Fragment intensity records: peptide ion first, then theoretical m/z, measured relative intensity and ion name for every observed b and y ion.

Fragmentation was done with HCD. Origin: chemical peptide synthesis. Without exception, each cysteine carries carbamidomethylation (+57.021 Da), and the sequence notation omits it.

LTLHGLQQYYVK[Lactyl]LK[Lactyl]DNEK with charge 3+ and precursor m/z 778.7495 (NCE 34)
147.113|14 [y1]
215.139|9 [b2]
276.155|8 [y2]
382.227|4 [b7++]
390.198|28 [y3]
409.716|5 [y6++]
446.256|20 [b8++]
465.282|13 [b4]
505.225|50 [y4]
509.774|9 [y7++]
522.303|16 [b5]
527.788|10 [b9++]
559.309|3 [y8++]
609.319|3 [b10++]
635.388|21 [b6]
705.341|89 [y5]
763.446|38 [b7]
818.425|91 [y6]
891.505|77 [b8]
1018.542|100 [y7]
1054.568|65 [b9]
1117.610|66 [y8]
1217.631|37 [b10]
1280.673|29 [y9]
1316.700|31 [b11]
1443.737|4 [y10]
1516.816|7 [b12]

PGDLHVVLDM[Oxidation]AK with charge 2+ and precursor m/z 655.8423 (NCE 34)
147.113|89 [y1]
155.081|24 [b2]
218.150|37 [y2]
270.108|100 [b3]
365.185|31 [y3]
383.193|25 [b4]
520.251|69 [b5]
607.316|39 [y11++]
619.320|56 [b6]
692.365|51 [y6]
791.433|40 [y7]
946.499|27 [b9]
1156.603|28 [y10]

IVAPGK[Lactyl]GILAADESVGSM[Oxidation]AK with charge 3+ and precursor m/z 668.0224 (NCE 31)
147.113|21 [y1]
213.160|46 [b2]
218.150|12 [y2]
284.197|15 [b3]
319.697|1 [b6++]
348.208|16 [b7++]
365.185|15 [y3]
381.250|3 [b4]
438.271|1 [b5]
452.217|13 [y4]
461.292|7 [b9++]
496.811|4 [b10++]
509.239|57 [y5]
532.329|4 [b11++]
608.307|32 [y6]
638.387|27 [b6]
695.339|42 [y7]
695.409|17 [b7]
808.493|16 [b8]
811.409|4 [y16++]
824.382|100 [y8]
859.935|6 [y17++]
921.577|20 [b9]
939.409|13 [y9]
992.614|4 [b10]
1010.446|12 [y10]
1063.651|3 [b11]
1081.483|14 [y11]
1178.678|3 [b12]
1194.567|2 [y12]
1394.753|1 [b14]
1564.789|2 [y15]
1621.810|1 [y16]

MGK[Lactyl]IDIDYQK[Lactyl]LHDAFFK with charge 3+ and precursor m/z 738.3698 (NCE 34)
147.113|23 [y1]
189.069|5 [b2]
294.181|24 [y2]
382.690|2 [y6++]
389.185|100 [b3]
441.250|5 [y3]
502.269|4 [b4]
512.287|12 [y4]
539.290|3 [y8++]
603.319|4 [y9++]
617.296|7 [b5]
627.314|12 [y5]
684.851|11 [y10++]
742.364|13 [y11++]
764.373|30 [y6]
798.906|7 [y12++]
856.420|14 [y13++]
877.457|26 [y7]
912.962|13 [y14++]
1013.020|3 [y15++]
1041.531|3 [y16++]
1077.573|23 [y8]
1205.631|10 [y9]
1368.695|11 [y10]
1483.722|15 [y11]
1711.833|4 [y13]

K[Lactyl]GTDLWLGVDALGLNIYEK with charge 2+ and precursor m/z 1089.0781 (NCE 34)
147.113|23 [y1]
258.145|79 [b2]
276.155|23 [y2]
359.193|73 [b3]
439.219|61 [y3]
474.219|83 [b4]
552.303|31 [y4]
587.304|27 [b5]
666.346|63 [y5]
773.383|23 [b6]
779.430|21 [y6]
813.430|5 [b15++]
836.451|88 [y7]
886.467|29 [b7]
943.488|4 [b8]
949.535|30 [y8]
1020.572|51 [y9]
1135.599|41 [y10]
1228.621|49 [b11]
1234.668|13 [y11]
1291.689|100 [y12]
1404.773|58 [y13]
1590.853|30 [y14]
1703.937|7 [y15]

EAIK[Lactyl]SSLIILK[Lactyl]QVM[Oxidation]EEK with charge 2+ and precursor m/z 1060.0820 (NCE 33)
147.113|25 [y1]
201.087|52 [b2]
276.155|12 [y2]
314.171|19 [b3]
405.198|13 [y3]
514.287|29 [b4]
552.233|65 [y4]
601.319|14 [b5]
651.302|42 [y5]
688.351|14 [b6]
779.360|47 [y6]
801.435|23 [b7]
914.519|16 [b8]
979.477|87 [y7]
1027.603|15 [b9]
1092.561|88 [y8]
1205.645|100 [y9]
1318.729|70 [y10]
1431.813|22 [y11]
1518.845|32 [y12]
1605.877|43 [y13]

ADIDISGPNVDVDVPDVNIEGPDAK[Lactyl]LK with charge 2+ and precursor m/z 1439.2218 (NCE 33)
187.071|16 [b2]
300.155|9 [b3]
415.182|36 [b4]
460.313|16 [y3]
528.266|14 [b5]
531.350|21 [y4]
743.430|25 [y6]
800.451|58 [y7]
929.494|30 [y8]
982.484|17 [b10]
1042.578|18 [y9]
1156.621|26 [y10]
1255.689|18 [y11]
1467.769|100 [y13]
1566.837|12 [y14]
1681.864|17 [y15]
1895.960|13 [y17]

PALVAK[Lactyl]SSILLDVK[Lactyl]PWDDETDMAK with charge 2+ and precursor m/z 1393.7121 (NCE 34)
147.113|5 [y1]
169.097|34 [b2]
218.150|8 [y2]
282.181|65 [b3]
349.190|5 [y3]
381.250|25 [b4]
452.287|27 [b5]
464.217|6 [y4]
565.265|11 [y5]
652.403|18 [b6]
694.308|12 [y6]
739.435|15 [b7]
809.335|18 [y7]
826.467|11 [b8]
924.362|13 [y8]
1052.635|9 [b10]
1110.441|6 [y9]
1207.494|100 [y10]
1280.746|7 [b12]
1407.610|25 [y11]
1506.678|11 [y12]
1621.705|5 [y13]
1847.873|8 [y15]

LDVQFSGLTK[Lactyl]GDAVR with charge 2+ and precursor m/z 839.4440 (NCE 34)
175.119|26 [y1]
229.118|28 [b2]
274.187|2 [y2]
328.187|12 [b3]
345.224|17 [y3]
456.245|7 [b4]
460.251|4 [y4]
517.273|19 [y5]
603.314|5 [b5]
717.389|17 [y6]
818.437|35 [y7]
931.521|14 [y8]
988.542|55 [y9]
1075.574|100 [y10]
1222.643|88 [y11]
1333.663|13 [b12]
1350.701|17 [y12]
1449.770|5 [y13]
1564.797|3 [y14]

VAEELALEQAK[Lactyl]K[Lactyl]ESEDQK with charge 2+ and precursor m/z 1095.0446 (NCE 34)
147.113|18 [y1]
171.113|44 [b2]
275.171|27 [y2]
300.155|42 [b3]
390.198|33 [y3]
429.198|37 [b4]
519.241|21 [y4]
542.282|20 [b5]
606.273|100 [y5]
613.319|53 [b6]
726.403|16 [b7]
735.316|75 [y6]
935.432|79 [y7]
1054.542|15 [b10]
1135.548|63 [y8]
1206.585|60 [y9]
1334.643|41 [y10]
1463.686|72 [y11]
1576.770|51 [y12]
1647.807|43 [y13]
1760.891|11 [y14]